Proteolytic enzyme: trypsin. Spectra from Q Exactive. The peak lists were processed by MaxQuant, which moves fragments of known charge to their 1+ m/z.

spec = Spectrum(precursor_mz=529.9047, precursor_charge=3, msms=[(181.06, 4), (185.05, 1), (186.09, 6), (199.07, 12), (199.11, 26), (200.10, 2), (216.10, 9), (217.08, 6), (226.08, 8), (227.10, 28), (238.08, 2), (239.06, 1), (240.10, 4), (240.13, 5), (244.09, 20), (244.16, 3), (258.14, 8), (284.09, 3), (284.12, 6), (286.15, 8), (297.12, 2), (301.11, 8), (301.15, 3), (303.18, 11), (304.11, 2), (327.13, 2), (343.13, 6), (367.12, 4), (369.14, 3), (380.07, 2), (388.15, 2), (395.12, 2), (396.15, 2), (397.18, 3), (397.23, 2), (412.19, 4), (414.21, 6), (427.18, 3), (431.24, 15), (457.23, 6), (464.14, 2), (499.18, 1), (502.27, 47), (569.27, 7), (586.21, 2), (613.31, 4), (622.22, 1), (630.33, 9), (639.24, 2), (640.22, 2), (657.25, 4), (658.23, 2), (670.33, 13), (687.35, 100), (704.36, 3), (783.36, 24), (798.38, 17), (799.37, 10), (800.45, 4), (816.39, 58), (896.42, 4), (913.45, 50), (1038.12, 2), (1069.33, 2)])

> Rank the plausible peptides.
{"NEGSESAPEGQAQQR": "almost certain"}

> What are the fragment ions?
303.18 (y2), 431.24 (y3), 502.27 (y4), 630.33 (y5), 687.35 (y6), 816.39 (y7), 913.45 (y8), 457.23 (y8 2+), 244.09 (b2), 301.11 (b3), 388.15 (b4), 286.15 (y2-NH3), 414.21 (y3-NH3), 613.31 (y5-NH3), 670.33 (y6-NH3), 798.38 (y7-H2O), 799.37 (y7-NH3), 896.42 (y8-NH3), 226.08 (b2-H2O), 284.09 (b3-NH3), 499.18 (b5-H2O), 586.21 (b6-H2O), 657.25 (b7-H2O), 658.23 (b7-NH3), 216.10 (a2), 186.09 (int(GQ)), 199.07 (int(SE-H2O)), 199.11 (int(PE-CO)), 200.10 (int(QA)), 217.08 (int(SE)), 227.10 (int(PE)), 284.12 (int(PEG)), 304.11 (int(SES))

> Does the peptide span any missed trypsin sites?
No site was missed.

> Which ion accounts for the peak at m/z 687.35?
m/z 687.35: y6, the last 6 residues (GQAQQR), charge 1+.

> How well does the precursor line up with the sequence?
From the calculated m/z, 529.9046, an error of +0.1 ppm follows.